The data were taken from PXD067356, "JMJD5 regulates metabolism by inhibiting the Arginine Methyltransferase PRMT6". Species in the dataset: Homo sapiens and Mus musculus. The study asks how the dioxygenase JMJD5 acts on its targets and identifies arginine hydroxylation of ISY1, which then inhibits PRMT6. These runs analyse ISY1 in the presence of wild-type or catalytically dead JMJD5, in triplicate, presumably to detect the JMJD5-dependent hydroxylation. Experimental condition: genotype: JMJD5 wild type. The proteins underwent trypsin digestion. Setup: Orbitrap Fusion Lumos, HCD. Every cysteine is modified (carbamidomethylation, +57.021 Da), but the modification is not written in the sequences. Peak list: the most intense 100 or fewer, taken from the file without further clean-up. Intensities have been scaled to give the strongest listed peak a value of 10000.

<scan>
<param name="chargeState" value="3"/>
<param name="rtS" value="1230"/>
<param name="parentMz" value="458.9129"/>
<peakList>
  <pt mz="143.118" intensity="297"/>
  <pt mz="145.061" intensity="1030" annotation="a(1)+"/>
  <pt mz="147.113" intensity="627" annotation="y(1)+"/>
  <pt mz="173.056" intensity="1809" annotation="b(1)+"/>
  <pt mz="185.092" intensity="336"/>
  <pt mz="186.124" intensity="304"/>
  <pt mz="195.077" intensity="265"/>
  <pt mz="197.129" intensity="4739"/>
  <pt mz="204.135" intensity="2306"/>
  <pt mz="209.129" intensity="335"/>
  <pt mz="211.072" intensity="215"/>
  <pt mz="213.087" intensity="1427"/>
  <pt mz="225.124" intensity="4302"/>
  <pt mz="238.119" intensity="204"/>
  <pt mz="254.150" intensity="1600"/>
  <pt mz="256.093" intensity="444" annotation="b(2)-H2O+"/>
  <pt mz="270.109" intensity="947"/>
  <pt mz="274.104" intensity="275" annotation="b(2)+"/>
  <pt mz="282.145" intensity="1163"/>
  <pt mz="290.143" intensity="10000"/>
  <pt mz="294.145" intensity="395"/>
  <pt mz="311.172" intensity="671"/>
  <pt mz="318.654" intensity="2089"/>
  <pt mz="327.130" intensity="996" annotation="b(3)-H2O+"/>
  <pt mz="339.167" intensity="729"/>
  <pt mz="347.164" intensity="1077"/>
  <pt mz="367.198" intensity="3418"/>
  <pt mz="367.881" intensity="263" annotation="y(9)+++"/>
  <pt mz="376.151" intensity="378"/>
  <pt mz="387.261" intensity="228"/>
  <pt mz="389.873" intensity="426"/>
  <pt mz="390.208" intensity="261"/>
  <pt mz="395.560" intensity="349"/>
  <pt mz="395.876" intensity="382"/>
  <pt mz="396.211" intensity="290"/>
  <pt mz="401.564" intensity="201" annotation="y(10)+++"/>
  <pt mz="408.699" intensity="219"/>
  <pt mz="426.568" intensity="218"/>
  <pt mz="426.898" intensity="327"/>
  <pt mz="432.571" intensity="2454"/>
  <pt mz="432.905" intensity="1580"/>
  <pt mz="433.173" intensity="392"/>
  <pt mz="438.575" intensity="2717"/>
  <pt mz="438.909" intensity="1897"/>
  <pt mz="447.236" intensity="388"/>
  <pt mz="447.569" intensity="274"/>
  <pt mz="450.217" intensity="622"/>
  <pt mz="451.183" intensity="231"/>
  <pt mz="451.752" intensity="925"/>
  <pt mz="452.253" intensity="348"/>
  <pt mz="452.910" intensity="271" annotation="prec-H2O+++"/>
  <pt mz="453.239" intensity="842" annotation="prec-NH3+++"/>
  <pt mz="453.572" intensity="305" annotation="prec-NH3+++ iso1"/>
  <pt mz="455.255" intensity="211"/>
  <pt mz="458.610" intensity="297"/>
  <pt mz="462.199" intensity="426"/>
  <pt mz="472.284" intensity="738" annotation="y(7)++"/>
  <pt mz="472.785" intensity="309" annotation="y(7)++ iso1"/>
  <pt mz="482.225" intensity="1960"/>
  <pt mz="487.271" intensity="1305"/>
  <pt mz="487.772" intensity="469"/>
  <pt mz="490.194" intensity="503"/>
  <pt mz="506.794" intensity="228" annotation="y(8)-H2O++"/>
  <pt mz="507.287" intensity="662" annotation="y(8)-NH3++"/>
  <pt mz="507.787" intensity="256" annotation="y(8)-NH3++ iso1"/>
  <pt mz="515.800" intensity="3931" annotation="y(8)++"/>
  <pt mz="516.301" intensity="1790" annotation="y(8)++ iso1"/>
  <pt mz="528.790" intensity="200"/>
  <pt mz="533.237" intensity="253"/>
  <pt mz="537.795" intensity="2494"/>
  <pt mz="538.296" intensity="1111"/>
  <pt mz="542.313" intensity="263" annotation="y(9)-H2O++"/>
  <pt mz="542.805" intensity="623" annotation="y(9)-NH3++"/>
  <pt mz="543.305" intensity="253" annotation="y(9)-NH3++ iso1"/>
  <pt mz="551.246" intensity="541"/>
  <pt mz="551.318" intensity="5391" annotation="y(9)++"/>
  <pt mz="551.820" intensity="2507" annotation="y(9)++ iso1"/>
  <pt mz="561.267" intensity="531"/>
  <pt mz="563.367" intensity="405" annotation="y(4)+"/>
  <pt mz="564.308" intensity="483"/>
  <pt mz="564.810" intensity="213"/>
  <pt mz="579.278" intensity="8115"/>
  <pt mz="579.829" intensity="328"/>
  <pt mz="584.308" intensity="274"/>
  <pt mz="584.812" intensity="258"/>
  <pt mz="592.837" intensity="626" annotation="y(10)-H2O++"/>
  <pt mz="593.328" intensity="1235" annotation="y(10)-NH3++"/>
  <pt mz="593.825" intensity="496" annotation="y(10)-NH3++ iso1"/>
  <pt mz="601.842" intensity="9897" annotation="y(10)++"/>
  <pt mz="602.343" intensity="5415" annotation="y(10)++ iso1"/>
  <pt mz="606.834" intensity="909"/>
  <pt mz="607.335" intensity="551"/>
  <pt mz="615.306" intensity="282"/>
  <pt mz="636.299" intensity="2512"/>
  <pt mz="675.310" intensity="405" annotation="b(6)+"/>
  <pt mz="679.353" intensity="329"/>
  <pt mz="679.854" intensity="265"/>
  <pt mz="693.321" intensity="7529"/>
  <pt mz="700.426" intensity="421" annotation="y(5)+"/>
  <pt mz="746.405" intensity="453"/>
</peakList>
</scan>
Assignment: [Carbamyl]-ETASSRHLRFK
Confidence: fair, 80%
Close rivals: anything else, speculative, 20%
Observed mass: 1373.717 Da